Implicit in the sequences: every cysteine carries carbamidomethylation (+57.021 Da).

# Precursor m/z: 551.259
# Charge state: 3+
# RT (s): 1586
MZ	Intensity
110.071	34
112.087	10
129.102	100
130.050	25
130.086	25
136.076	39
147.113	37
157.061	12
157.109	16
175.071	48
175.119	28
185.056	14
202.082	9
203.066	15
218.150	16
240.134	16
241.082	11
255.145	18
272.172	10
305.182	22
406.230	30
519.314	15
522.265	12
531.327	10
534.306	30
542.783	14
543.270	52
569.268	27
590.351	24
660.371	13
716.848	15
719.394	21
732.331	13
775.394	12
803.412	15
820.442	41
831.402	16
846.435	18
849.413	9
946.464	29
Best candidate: DSQEDEKTEALTSAK
ID confidence: 0.99
PTMs: none
Matched intensity: 48%
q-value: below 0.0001
Protein: Gelsolin (GSN, A0A5F9DBJ1)
Species: Oryctolagus cuniculus
Residues whose order the peaks leave open: D1-S2, Q3-K7
Annotation: 147.113 (y1 +K) | 218.150 (y2 +A) | 305.182 (y3 +S) | 406.230 (y4 +T) | 519.314 (y5 +L) | 590.351 (y6 +A) | 719.394 (y7 +E) | 820.442 (y8 +T) | 203.066 (b2 +DS) | 129.102 (y1-18) | 130.086 (y1-17) | 803.412 (y8-17) | 716.848 (y13-17^2) | 185.056 (b2-18) | 175.071 (a2)
Probable second peptide in the scan: RPAEDYVPR/2 at m/z 551.79, with 175.119 (y1) | 272.172 (y2) | 534.306 (y4) | 569.268 (b5) | 732.331 (b6) | 831.402 (b7) | 849.413 (y7) | 946.464 (y8)

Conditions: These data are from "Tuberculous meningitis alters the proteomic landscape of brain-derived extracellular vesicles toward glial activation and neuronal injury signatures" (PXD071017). The sample was obtained from Oryctolagus cuniculus. Recorded for this sample: material: brain-derived extracellular vesicles. Proteolytic enzyme: trypsin. Data were collected on Orbitrap Exploris 240.